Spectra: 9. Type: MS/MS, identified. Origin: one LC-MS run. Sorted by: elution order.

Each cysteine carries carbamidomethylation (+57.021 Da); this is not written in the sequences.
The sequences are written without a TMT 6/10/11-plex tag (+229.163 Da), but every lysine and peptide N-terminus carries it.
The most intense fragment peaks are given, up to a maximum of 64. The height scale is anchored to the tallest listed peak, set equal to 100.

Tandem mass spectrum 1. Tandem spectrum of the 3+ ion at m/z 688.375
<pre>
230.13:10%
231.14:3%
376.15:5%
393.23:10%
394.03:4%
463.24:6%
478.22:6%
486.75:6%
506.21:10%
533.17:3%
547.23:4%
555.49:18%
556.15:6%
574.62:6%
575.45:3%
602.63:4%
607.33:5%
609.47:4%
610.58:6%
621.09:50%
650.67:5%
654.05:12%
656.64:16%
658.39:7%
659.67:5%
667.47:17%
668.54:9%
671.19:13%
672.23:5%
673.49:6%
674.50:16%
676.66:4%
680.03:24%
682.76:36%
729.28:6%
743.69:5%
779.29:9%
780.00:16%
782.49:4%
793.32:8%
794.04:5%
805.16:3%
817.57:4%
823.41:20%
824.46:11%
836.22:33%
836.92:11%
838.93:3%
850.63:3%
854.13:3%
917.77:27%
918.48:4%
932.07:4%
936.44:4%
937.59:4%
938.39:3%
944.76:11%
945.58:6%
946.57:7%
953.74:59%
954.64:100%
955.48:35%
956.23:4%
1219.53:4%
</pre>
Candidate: YLTSEMHGARPGASK
Probability: 0.99
Peak identities:
ion	m/z
y1	376.15
b1	393.23
b1 iso1	394.03
y2	463.24
y8^2	486.75
b2	506.21
y9^2	555.49
b3	607.33
b9^2	610.58
y10^2	621.09
precursor-H2O^3	682.76
y13^2	779.29
b5	823.41
b5 iso1	824.46
y14^2	836.22
b6-H2O	936.44
b6	954.64
b6 iso1	955.48
b9	1219.53

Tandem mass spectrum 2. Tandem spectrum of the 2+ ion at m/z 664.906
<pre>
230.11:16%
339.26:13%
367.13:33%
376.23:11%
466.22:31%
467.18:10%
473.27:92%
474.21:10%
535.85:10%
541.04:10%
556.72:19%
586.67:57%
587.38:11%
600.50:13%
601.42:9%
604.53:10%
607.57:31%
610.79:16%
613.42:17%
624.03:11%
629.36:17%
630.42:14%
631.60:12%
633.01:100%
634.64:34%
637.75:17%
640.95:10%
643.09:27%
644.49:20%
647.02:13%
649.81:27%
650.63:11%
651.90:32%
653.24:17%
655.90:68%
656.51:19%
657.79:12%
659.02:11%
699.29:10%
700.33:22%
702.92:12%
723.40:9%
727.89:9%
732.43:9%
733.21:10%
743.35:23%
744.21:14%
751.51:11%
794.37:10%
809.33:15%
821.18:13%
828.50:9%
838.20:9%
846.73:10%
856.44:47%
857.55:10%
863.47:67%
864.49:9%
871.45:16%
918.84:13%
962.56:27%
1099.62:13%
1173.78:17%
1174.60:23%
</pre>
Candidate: HVYNLPK
Probability: 0.99
Peak identities:
ion	m/z
a1	339.26
b1	367.13
y1	376.23
b2	466.22
b2 iso1	467.18
y2	473.27
y2 iso1	474.21
b3	629.36
precursor-H2O^2	655.90
y4	700.33
b4	743.35
b4 iso1	744.21
b5	856.44
b5 iso1	857.55
y5	863.47
y5 iso1	864.49
y6	962.56

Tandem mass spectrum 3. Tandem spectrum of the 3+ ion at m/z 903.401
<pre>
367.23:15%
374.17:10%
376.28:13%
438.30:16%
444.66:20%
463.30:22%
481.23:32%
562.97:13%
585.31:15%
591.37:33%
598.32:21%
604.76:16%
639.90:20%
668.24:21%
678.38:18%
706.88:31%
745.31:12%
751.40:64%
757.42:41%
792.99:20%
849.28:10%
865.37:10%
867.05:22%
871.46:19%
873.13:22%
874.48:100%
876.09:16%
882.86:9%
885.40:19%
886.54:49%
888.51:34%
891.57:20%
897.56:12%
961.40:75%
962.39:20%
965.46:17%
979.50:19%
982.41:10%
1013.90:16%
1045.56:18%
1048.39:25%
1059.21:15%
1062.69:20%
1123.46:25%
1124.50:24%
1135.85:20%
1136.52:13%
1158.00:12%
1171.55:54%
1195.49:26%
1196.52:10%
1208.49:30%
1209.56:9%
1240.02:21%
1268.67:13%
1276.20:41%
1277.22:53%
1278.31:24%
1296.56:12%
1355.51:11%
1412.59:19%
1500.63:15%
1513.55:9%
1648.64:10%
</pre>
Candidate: HAFCTDYATGFCCHCQSK
Probability: 0.99
Peak identities:
ion	m/z
b1	367.23
y1	376.28
b2	438.30
y2	463.30
b6^2	481.23
b7^2	562.97
b3	585.31
y3	591.37
b8^2	598.32
y7^2	604.76
b9-H2O^2	639.90
y8^2	678.38
y9^2	706.88
b4	745.31
y4	751.40
y10^2	757.42
y11^2	792.99
y12-H2O^2	865.37
y5-NH3	871.46
y12^2	874.48
y5	888.51
precursor-H2O^3	897.56
b6	961.40
b6 iso1	962.39
b14^2	979.50
y14^2	982.41
y6	1048.39
y15^2	1062.69
b16^2	1123.46
y16^2	1135.85
b17-H2O^2	1158.00
y17^2	1171.55
b8	1195.49
b8 iso1	1196.52
y7	1208.49
y7 iso1	1209.56
b9	1296.56
y8	1355.51
y9	1412.59
b11	1500.63
y10	1513.55

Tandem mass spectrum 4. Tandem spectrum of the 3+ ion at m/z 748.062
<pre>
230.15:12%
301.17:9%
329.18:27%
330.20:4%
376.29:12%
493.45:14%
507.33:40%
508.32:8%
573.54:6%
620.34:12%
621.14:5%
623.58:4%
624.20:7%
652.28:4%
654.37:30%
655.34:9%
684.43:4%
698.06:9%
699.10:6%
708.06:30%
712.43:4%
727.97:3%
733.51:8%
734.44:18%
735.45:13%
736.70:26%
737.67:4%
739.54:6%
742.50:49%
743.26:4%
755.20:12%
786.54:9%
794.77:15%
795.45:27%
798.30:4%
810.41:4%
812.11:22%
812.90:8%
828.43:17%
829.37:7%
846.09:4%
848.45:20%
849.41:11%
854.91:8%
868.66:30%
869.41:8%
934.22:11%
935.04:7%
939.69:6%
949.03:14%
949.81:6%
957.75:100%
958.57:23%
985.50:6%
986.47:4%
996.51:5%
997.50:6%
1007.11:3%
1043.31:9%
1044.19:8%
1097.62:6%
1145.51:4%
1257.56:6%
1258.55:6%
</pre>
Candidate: VPLDSSPATCHNNIMK
Probability: 0.99
Peak identities:
ion	m/z
a1	301.17
b1	329.18
y1	376.29
y6^2	493.45
y2	507.33
y2 iso1	508.32
y3	620.34
y3 iso1	621.14
b4	654.37
b4 iso1	655.34
b11^2	698.06
y10^2	708.06
y4	734.44
b12^2	755.20
y12^2	794.77
b6-H2O	810.41
b13^2	812.11
b6	828.43
b6 iso1	829.37
y5	848.45
y5 iso1	849.41
b14^2	868.66
b15^2	934.22
y15^2	957.75
y6	985.50
y6 iso1	986.47
b8	996.51
b9	1097.62
y7	1145.51
b10	1257.56
b10 iso1	1258.55

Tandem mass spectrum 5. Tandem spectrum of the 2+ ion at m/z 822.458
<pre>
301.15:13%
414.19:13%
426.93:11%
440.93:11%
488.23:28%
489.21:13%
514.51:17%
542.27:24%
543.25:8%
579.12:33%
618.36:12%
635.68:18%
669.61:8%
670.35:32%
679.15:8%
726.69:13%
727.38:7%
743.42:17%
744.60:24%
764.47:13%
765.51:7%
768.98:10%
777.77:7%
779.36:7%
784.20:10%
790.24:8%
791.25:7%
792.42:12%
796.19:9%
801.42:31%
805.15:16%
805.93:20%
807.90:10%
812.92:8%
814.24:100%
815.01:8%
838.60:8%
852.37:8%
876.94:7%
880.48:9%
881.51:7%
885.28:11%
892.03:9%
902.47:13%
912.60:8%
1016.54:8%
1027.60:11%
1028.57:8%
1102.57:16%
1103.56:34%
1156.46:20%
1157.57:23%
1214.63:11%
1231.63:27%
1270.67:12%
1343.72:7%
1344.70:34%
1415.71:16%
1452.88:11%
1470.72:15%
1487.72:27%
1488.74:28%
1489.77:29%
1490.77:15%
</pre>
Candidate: ALQSNHFELSLR
Probability: 0.99
Peak identities:
ion	m/z
b1	301.15
b2	414.19
y4	488.23
b3	542.27
b3 iso1	543.25
b8^2	579.12
b5	743.42
y6	764.47
y6 iso1	765.51
precursor-NH3^2	814.24
b6	880.48
b7	1027.60
b7 iso1	1028.57
y9	1102.57
b8	1156.46
y11	1343.72

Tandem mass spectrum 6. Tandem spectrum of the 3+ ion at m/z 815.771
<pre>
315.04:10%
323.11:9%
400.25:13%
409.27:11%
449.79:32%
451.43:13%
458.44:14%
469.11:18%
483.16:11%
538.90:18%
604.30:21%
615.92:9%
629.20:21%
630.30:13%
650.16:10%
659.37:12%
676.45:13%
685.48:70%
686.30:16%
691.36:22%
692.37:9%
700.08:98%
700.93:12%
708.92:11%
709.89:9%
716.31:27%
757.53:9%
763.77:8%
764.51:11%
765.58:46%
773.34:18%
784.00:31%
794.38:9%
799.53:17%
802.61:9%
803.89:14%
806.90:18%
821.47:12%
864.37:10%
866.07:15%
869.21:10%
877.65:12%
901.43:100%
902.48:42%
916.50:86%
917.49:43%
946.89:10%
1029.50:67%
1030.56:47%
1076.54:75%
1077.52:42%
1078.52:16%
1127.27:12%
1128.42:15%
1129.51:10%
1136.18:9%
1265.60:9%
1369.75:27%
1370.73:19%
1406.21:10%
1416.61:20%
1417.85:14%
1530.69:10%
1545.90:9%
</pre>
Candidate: GSQTLTVCPGSVQPLSSQTLR
Probability: 0.90
Peak identities:
ion	m/z
y8^2	451.43
b8^2	538.90
y5	604.30
b10^2	615.92
b11^2	659.37
y13-H2O^2	676.45
y13^2	685.48
y6	691.36
y6 iso1	692.37
b12-H2O^2	700.08
b12^2	708.92
b5	716.31
y14^2	765.58
b13^2	773.34
b14^2	821.47
y8	901.43
y8 iso1	902.48
b7	916.50
b7 iso1	917.49
y9	1029.50
y9 iso1	1030.56
b8	1076.54
b8 iso1	1077.52
b20-H2O^2	1127.27
b20^2	1136.18
y13	1369.75
y13 iso1	1370.73
b12	1416.61

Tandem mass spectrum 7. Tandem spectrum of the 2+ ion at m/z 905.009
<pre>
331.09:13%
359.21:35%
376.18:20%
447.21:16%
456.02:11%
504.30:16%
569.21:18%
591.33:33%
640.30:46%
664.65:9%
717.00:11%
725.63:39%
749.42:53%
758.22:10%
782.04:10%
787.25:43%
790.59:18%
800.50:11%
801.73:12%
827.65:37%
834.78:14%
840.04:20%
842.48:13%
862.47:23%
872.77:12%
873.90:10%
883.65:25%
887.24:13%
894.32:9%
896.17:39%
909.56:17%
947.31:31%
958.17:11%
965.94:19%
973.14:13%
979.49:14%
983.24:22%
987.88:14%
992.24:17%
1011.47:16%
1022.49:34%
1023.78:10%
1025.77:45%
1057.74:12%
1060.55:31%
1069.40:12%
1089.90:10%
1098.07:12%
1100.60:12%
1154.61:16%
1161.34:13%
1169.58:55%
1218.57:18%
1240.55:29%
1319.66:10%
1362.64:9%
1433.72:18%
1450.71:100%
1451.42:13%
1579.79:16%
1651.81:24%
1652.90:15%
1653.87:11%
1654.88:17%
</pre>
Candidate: EPLAFCLGTSGAK
Probability: 0.90
Peak identities:
ion	m/z
a1	331.09
b1	359.21
y1	376.18
y2	447.21
y3	504.30
b3	569.21
y4	591.33
b4	640.30
y12-H2O^2	717.00
y12^2	725.63
y6	749.42
b5	787.25
y7	862.47
precursor-H2O^2	896.17
b6	947.31
y8	1022.49
b7	1060.55
y9	1169.58
b9	1218.57
y10	1240.55
b11	1362.64
b12	1433.72
y12	1450.71

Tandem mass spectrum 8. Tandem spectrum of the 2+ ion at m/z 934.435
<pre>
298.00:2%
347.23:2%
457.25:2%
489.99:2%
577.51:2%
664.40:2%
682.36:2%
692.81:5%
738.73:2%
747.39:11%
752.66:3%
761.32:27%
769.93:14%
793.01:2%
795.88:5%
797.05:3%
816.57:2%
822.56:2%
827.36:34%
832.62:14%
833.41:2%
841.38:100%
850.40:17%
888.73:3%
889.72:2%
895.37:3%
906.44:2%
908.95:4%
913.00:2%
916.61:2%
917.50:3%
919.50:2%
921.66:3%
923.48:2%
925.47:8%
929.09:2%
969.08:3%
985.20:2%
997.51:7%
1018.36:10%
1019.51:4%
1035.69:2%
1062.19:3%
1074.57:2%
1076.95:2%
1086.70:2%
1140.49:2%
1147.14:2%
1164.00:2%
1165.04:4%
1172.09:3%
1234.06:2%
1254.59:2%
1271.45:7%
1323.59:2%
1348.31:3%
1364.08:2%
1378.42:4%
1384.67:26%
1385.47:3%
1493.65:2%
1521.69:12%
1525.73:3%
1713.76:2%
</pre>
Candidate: LFSSADFCNLHCPA
Probability: 0.99
Peak identities:
ion	m/z
y3	347.23
b11^2	761.32
b12^2	841.38
b6	850.40
precursor-H2O^2	925.47
b7	997.51
y8	1018.36
y8 iso1	1019.51
b9	1271.45
y12	1378.42
b10	1384.67
b10 iso1	1385.47
b11	1521.69

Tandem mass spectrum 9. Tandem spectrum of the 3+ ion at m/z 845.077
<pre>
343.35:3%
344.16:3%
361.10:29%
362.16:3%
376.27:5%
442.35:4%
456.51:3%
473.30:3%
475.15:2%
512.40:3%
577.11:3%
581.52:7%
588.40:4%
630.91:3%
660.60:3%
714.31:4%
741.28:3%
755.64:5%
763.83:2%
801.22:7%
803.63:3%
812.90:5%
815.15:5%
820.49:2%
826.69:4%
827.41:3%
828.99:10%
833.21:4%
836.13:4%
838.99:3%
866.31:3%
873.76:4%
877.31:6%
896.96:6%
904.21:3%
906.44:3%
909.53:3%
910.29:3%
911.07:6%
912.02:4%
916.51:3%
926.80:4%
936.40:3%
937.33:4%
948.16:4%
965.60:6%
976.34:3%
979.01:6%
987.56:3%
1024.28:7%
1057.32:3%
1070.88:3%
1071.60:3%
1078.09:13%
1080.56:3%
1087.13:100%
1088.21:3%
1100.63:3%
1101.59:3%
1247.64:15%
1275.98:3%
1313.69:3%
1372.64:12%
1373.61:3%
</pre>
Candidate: YPFSIVSYADHFYHTDWR
Probability: 0.90
Peak identities:
ion	m/z
y2	361.10
y2 iso1	362.16
y4	577.11
y5	714.31
b12^2	828.99
y6	877.31
b6	936.40
b14^2	979.01
b16-H2O^2	1078.09
b16^2	1087.13
b10	1372.64
b10 iso1	1373.61

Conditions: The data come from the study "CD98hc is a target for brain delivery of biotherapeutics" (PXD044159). Biological source: Homo sapiens. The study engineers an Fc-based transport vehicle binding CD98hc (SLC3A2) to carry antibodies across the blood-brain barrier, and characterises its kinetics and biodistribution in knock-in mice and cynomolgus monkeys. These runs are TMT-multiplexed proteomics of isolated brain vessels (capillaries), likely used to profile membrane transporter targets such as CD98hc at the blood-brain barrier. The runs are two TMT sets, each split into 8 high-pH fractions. Cleavage enzyme: trypsin. Setup: Orbitrap Fusion, CID. Expect fragment mass errors of up to 0.5 m/z.